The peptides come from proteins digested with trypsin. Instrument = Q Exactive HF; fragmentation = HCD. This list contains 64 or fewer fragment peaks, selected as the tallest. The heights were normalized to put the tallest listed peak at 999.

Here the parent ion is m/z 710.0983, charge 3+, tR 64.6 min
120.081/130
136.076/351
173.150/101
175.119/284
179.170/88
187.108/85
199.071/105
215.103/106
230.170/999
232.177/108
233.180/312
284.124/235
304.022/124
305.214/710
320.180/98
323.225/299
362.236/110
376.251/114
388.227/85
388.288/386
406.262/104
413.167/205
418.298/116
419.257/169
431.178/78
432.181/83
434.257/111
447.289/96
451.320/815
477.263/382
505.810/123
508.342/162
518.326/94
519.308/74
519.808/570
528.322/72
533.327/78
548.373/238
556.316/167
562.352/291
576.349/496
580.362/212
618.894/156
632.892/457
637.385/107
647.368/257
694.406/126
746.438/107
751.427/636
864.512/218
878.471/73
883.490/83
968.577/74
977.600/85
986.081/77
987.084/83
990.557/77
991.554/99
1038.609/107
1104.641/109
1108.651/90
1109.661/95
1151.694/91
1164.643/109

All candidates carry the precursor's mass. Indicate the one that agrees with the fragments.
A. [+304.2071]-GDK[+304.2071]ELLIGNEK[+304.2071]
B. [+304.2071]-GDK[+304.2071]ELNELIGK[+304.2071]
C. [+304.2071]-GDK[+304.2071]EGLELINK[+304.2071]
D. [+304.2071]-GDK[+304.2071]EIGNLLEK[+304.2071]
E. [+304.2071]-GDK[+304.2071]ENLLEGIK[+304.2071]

Candidate A, [+304.2071]-GDK[+304.2071]ELLIGNEK[+304.2071]. Compare the matched b and y ions: 13 for A, 9 for B, 5 for C, 9 for D and 5 for E.

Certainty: confident, 99%
Marked peaks: y1+ at 451.320, y2+ at 580.362, y3+ at 694.406, y4+ at 751.427, y5+ at 864.512, y6+ at 977.600, b1+ at 362.236, b2+ at 477.263, b4+ at 1038.609, b4++ at 519.808, b5+ at 1151.694, b5++ at 576.349, b6++ at 632.892, y2-H2O+ at 562.352, cleaved tag at 305.214